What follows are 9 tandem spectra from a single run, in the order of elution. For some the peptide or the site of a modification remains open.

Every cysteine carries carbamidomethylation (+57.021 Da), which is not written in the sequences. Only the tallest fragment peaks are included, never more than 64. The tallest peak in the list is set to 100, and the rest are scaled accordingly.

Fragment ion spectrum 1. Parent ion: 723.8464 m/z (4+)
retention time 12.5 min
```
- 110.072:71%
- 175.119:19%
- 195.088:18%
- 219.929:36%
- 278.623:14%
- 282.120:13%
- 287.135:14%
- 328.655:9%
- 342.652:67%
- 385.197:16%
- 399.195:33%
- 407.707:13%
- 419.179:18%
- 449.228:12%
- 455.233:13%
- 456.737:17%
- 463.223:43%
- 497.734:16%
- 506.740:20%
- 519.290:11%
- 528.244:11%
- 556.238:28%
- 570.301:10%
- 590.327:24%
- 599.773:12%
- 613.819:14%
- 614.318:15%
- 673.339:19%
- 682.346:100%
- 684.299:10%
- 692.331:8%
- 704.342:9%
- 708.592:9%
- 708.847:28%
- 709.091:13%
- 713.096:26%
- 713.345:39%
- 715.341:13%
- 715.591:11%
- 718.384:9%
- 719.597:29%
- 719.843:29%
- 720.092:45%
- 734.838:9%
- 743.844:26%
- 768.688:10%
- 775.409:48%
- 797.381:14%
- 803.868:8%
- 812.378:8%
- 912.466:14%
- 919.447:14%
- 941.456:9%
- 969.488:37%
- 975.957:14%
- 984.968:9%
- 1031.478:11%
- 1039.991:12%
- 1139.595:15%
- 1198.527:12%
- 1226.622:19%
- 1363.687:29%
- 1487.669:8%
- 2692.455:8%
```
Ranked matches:
- HGSHHQLQSADSSRHSGIGHGQASSAVR picked at isotope +1 | 0.90
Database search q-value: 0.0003
Precursor neutral mass: 2891.356 Da (M+1 peak)
Interpreted peaks:
y14 2+	682.346
H immonium	110.072
b6 2+	342.652
y8	775.409
b8 2+	463.223
y10	969.488
b7 2+	399.195
y14	1363.687
b5	556.238
y6	590.327
b9 2+	506.740
y1	175.119
y13	1226.622
y14-H2O 2+	673.339
b2	195.088
b4	419.179
y9 2+	456.737
b9-H2O 2+	497.734
y13 2+ M+1	614.318
y12	1139.595
b7	797.381
b5 2+	278.623
y13 2+	613.819
int. QSA	287.135
y9	912.466
b3	282.120
y14 3+	455.233
b11	1198.527
b11 2+	599.773
y5	519.290
a5	528.244
b6	684.299
y12 2+	570.301
y7	718.384

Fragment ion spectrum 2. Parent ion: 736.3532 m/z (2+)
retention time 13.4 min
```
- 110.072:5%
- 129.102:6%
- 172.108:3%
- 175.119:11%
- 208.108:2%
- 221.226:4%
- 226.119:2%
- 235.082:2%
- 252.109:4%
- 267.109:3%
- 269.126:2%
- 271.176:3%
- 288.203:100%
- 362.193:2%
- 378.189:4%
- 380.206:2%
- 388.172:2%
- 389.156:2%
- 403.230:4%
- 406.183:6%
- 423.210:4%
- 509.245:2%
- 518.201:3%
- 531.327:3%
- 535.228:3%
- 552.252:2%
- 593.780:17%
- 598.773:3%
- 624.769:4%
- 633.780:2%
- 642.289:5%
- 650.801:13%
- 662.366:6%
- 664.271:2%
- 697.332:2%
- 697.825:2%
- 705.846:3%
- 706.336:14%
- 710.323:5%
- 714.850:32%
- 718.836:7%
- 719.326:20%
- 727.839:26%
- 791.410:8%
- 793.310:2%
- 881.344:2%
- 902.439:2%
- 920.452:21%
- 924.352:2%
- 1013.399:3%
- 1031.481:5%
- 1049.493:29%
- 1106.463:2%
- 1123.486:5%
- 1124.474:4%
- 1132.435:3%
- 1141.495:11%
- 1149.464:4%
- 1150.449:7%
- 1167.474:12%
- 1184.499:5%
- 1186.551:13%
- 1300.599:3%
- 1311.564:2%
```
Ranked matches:
- (carb)-KNHEEEMKDLR | 0.90
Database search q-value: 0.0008
Precursor neutral mass: 1470.692 Da
Interpreted peaks:
y2	288.203
y8	1049.493
p-NH3 2+	727.839
y7	920.452
y9 2+	593.780
y10 2+	650.801
y9	1186.551
b9-NH3	1167.474
y1	175.119
y6	791.410
y5	662.366
b3-NH3	406.183
y10-NH3 2+	642.289
H immonium	110.072
y8-H2O	1031.481
b9	1184.499
y3	403.230
b3	423.210
int. NH	252.109
y2-NH3	271.176
int. HE	267.109
y4	531.327
b4-NH3	535.228
b1	172.108
y10	1300.599
b4	552.252
b2-NH3	269.126
y7-H2O	902.439
b7-NH3	924.352
b5-NH3	664.271
b6-NH3	793.310

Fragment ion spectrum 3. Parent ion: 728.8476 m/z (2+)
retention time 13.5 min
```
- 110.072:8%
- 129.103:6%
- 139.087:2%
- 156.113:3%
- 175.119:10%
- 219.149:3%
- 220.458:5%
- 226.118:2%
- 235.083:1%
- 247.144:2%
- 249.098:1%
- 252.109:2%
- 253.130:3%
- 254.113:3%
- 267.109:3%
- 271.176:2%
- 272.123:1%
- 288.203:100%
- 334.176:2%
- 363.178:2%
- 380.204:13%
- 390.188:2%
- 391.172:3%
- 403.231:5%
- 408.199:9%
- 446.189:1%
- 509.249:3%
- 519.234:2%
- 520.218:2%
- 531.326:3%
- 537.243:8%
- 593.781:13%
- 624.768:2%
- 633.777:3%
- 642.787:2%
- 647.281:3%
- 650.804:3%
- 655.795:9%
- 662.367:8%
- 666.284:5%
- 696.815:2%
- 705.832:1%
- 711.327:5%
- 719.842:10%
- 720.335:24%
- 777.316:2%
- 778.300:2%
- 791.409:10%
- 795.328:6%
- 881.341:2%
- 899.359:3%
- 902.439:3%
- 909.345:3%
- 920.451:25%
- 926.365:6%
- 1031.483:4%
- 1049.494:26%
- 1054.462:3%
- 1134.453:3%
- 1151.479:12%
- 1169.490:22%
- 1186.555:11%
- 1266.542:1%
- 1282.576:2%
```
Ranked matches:
- (fo)-KNHEEEMKDLR | 0.90
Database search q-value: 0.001
Precursor neutral mass: 1455.681 Da
Interpreted peaks:
y2	288.203
y8	1049.494
y7	920.451
p-NH3 2+	720.335
b9	1169.490
a3	380.204
y9 2+	593.781
b9-H2O	1151.479
y9	1186.555
y1	175.119
p-H2O 2+	719.842
y6	791.409
b3	408.199
b4	537.243
H immonium	110.072
y5	662.367
a1	129.103
b7	926.365
b6	795.328
b5	666.284
y3	403.231
y8-H2O	1031.483
b8	1054.462
b2-H2O	253.130
b3-NH3	391.172
y4	531.326
y7-H2O	902.439
b7-NH3	909.345
b2-NH3	254.113
y10 2+	650.804
int. HE	267.109
a4	509.249
y2-NH3	271.176
b4-NH3	520.218
b3-H2O	390.188
int. NH	252.109
b6-NH3	778.300
b10	1282.576
b4-H2O	519.234
b6-H2O	777.316
int. HE-H2O	249.098

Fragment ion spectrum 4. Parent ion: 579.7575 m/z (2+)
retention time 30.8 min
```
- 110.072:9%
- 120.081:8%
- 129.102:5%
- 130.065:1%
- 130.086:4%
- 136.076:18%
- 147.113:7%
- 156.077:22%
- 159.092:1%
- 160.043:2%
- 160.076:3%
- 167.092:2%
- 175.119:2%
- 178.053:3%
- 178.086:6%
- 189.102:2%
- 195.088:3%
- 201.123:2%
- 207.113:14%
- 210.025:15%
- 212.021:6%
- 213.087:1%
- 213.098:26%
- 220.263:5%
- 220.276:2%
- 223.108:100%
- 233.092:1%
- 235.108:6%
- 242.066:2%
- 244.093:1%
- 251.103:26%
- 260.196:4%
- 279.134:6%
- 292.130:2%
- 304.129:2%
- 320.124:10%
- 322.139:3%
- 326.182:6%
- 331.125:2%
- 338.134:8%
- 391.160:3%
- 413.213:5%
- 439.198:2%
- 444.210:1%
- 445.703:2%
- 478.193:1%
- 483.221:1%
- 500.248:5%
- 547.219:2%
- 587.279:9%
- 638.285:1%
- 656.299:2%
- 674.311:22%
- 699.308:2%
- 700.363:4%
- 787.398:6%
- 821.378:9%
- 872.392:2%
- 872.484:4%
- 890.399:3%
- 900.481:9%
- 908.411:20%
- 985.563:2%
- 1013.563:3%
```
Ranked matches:
- SYSFSSSSIGH | 0.99
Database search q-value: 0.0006
Precursor neutral mass: 1157.500 Da
Termini: one end was not made by the enzyme
Interpreted peaks:
a2	223.108
y2	213.098
b2	251.103
y7	674.311
y1	156.077
y9	908.411
Y immonium	136.076
int. SF-CO	207.113
b3-H2O	320.124
y8	821.378
y6	587.279
H immonium	110.072
F immonium	120.081
b3	338.134
int. SF	235.108
y3	326.182
y5	500.248
y4	413.213
int. SFS	322.139
y2-H2O	195.088
y9-H2O	890.399
int. SFS-H2O	304.129
y7-H2O	656.299
y9-H2O 2+	445.703
int. SI	201.123
b2-H2O	233.092

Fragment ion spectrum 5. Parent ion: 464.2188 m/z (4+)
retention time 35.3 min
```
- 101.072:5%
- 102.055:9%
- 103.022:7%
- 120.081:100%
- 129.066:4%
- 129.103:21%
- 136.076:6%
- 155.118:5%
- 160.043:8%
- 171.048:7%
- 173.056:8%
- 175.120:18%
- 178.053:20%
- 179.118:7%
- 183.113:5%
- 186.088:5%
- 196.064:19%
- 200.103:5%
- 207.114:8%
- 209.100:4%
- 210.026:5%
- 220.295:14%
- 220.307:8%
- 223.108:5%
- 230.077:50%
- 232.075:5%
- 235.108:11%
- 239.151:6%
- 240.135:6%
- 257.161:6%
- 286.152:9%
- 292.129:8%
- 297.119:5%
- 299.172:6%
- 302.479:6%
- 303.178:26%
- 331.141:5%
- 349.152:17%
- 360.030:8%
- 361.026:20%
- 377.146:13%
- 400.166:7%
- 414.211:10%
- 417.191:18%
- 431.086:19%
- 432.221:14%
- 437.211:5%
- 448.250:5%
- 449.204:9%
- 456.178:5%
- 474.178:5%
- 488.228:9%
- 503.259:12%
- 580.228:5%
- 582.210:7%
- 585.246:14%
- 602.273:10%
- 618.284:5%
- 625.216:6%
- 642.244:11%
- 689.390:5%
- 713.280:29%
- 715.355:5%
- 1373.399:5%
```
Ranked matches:
- KQCANLQNAIADAEQR and an aluminium ion in place of three protons (+23.958 Da), position not fixed by the fragments | 0.90
Precursor neutral mass: 1852.846 Da
Interpreted peaks:
y6	713.280
y2	303.178
y1	175.120
b3	417.191
y3	432.221
b5-NH3	585.246
y4	503.259
y5	642.244
b5	602.273
y3-H2O	414.211
b4	488.228
y2-NH3	286.152
y8 2+	449.204
E immonium	102.055
b3-NH3	400.166
b2-NH3	240.135
int. ANL	299.172
b2-H2O	239.151
b2	257.161
y5-NH3	625.216
Q immonium	101.072
b6	715.355
y11-NH3 2+	618.284
int. QCAN	474.178
b3 2+	209.100

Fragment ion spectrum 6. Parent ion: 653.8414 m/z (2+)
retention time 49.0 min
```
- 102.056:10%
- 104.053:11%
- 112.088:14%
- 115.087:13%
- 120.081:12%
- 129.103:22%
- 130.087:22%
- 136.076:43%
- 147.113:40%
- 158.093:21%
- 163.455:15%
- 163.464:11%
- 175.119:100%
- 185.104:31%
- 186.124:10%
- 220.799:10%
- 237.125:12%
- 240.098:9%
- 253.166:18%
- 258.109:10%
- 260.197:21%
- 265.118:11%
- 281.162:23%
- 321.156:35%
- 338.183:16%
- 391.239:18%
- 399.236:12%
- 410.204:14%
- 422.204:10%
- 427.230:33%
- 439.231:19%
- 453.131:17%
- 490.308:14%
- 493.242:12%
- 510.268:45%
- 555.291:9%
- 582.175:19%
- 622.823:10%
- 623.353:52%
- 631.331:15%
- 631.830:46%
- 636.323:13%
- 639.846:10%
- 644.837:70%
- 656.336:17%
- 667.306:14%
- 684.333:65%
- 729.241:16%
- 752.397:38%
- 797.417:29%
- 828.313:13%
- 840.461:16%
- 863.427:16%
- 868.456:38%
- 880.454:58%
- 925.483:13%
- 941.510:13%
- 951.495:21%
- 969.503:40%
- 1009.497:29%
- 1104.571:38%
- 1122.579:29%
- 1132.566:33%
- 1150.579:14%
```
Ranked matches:
- (fo)-ARLEGEIATYR | 0.75
Precursor neutral mass: 1305.668 Da
Interpreted peaks:
y1	175.119
p-H2O 2+	644.837
b6	684.333
y5	623.353
y4	510.268
Y immonium	136.076
b9	969.503
y6	752.397
b8	868.456
a10	1104.571
y2-NH3	321.156
b10	1132.566
b7	797.417
y1-NH3	158.093
b9-H2O	951.495
y3	439.231
a6	656.336
a8	840.461
y2	338.183
b6-NH3	667.306
R-NH3 immonium	112.088
a9	941.510
int. TY-CO	237.125
int. RLE	399.236
y4-NH3	493.242
int. TY	265.118
y3-NH3	422.204
E immonium	102.056
b5	555.291

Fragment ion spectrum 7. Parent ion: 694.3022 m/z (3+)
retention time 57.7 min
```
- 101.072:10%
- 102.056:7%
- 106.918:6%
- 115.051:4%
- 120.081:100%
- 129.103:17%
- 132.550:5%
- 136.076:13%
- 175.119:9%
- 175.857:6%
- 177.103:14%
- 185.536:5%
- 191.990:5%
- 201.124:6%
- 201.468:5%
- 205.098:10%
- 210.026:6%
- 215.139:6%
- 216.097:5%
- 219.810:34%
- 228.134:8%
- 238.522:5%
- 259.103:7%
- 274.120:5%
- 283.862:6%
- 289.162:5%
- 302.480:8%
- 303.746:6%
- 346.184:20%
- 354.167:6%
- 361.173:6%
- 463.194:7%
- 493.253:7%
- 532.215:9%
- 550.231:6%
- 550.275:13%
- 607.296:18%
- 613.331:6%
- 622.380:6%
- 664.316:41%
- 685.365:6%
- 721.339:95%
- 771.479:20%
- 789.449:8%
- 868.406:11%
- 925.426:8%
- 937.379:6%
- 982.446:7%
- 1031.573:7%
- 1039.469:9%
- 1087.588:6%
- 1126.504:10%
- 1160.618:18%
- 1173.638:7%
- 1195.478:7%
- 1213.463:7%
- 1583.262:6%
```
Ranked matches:
- GGGSSFGGGSGFSGGGFGGGGFGGGR | 0.99
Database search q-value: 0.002
Precursor neutral mass: 2079.885 Da
Termini: one end was not made by the enzyme
Interpreted peaks:
F immonium	120.081
y9	721.339
y8	664.316
y4	346.184
y7	607.296
int. FG-CO	177.103
y6	550.275
y10	868.406
int. FG	205.098
y14	1126.504
y1	175.119
y13	1039.469
b7-H2O	532.215
y11	925.426
y5	493.253
b16-H2O	1195.478
y12	982.446
b4	259.103
y9 2+	361.173
b12-H2O	937.379
b7	550.231
y3	289.162
b2	115.051

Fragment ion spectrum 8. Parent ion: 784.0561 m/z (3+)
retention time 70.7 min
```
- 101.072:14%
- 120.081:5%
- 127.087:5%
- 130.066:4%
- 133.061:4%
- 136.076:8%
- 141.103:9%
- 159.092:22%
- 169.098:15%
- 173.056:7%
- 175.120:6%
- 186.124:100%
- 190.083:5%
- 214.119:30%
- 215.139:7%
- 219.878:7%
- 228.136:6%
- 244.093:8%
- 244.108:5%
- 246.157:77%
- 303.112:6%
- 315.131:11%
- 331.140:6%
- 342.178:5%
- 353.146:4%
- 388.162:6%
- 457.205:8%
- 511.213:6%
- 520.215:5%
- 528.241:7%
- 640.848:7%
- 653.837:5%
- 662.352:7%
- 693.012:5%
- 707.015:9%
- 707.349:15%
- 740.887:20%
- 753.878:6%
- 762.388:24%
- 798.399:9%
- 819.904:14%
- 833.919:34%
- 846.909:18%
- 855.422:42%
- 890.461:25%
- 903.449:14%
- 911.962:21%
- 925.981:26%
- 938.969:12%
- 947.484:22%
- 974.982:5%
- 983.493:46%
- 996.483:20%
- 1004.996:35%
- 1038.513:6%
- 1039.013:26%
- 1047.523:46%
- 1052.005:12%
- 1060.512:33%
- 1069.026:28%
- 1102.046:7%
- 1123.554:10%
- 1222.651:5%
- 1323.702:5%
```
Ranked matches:
- NVQDAIADAEQRGEHALK(carb)DAR | 0.70
Precursor neutral mass: 2349.146 Da
Interpreted peaks:
a2	186.124
y2	246.157
y15 2+	855.422
y18 2+	1004.996
y19-NH3 2+	1060.512
b2	214.119
y19 2+	1069.026
y13 2+	762.388
y17 2+	947.484
y16 2+	911.962
y18-NH3 2+	996.483
y15-NH3 2+	846.909
Q immonium	101.072
y16-NH3 2+	903.449
y14 2+	819.904
y17-NH3 2+	938.969
int. QDA	315.131
int. QD	244.093
b4	457.205
b5	528.241
y11 2+	662.352
y13-NH3 2+	753.878
y1	175.120
b5-NH3	511.213
int. VQ	228.136
b3	342.178
y11-NH3 2+	653.837
y11	1323.702

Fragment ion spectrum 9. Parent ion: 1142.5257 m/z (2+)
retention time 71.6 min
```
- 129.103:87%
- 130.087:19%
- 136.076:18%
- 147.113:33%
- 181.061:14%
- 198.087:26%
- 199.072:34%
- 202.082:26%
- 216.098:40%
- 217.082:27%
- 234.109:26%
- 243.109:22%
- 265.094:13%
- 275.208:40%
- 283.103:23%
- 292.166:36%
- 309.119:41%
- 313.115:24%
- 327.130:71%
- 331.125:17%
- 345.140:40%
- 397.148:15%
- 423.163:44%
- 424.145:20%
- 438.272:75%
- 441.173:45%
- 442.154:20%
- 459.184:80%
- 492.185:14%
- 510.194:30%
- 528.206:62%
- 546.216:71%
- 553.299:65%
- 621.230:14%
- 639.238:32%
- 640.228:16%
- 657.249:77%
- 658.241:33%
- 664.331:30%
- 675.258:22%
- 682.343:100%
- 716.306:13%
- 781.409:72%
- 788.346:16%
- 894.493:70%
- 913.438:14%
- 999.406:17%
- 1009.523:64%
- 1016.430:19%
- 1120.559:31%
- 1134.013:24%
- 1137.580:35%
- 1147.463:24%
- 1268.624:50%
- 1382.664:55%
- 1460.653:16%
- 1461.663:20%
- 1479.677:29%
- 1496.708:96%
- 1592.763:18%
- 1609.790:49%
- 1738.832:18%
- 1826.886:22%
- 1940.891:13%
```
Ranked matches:
- (fo)-TSQNSELNNMQDLVEDYKK | 0.85
Precursor neutral mass: 2283.037 Da
Interpreted peaks:
y5	682.343
y12	1496.708
y1-H2O	129.103
b4	459.184
b6-H2O	657.249
y3	438.272
y6	781.409
b3-H2O	327.130
b5	546.216
y7	894.493
y4	553.299
y8	1009.523
b5-H2O	528.206
y11	1382.664
y10	1268.624
y13	1609.790
b4-H2O	441.173
y2	275.208
b3	345.140
int. SQ	216.098
int. YK	292.166
y9	1137.580
b2-H2O	199.072
y1	147.113
y9-NH3	1120.559
y5-H2O	664.331
y12-NH3	1479.677
b2	217.082
int. NS	202.082
int. SQ-H2O	198.087
p-NH3 2+	1134.013
int. NSE-H2O	313.115
b10	1147.463
b6	675.258
int. QN	243.109
b4-NH3	442.154
y1-NH3	130.087
b9	1016.430
y13-NH3	1592.763
Y immonium	136.076
y14	1738.832
int. NSE	331.125
b9-NH3	999.406
b7	788.346
y15 2+	913.438

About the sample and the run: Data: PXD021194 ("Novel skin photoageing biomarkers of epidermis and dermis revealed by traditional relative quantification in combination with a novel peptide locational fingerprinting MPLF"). The sample was prepared from Homo sapiens. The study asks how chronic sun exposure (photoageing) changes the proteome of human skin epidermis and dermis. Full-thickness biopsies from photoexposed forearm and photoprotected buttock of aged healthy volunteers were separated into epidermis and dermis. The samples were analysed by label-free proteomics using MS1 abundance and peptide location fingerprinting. The sample: material: skin epidermis. The proteins underwent trypsin digestion. Acquisition details: instrument Q Exactive, fragmentation HCD.